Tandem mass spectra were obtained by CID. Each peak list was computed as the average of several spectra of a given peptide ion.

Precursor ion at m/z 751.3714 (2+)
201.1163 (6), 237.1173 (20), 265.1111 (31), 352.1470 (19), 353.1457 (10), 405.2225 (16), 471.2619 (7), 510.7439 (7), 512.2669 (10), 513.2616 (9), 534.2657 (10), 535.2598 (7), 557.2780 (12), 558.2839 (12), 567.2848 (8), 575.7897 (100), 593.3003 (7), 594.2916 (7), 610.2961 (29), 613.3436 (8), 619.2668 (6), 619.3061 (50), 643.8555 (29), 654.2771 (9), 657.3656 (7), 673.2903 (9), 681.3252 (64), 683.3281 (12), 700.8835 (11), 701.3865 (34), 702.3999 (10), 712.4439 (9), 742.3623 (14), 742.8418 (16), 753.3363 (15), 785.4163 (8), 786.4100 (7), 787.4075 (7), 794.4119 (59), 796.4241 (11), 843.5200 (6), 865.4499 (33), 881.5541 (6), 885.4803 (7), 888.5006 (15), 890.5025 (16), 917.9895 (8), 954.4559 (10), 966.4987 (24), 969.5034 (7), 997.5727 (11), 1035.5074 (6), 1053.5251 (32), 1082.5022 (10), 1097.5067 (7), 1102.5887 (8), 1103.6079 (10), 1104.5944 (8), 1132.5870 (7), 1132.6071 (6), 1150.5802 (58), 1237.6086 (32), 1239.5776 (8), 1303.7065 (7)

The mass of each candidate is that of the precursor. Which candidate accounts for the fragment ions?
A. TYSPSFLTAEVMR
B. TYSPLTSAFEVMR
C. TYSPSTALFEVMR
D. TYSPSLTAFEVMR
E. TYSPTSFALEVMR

The answer is C.

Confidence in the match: high, 99%
Peak labels: 405.2225: y3, 534.2657: y4, 681.3252: y5, 794.4119: y6, 865.4499: y7, 966.4987: y8, 1053.5251: y9, 1150.5802: y10, 575.7897: y10(2+), 1237.6086: y11, 619.3061: y11(2+), 265.1111: b2, 352.1470: b3, 1097.5067: b10, 1035.5074: y9-H2O, 1132.5870: y10-H2O, 567.2848: y10-NH3(2+), 610.2961: y11-H2O(2+), 619.2668: b6-H2O, 237.1173: a2, 742.3623: parent-H2O(2+), 742.8418: parent-NH3(2+), 353.1457: b3 iso1, 535.2598: y4 iso1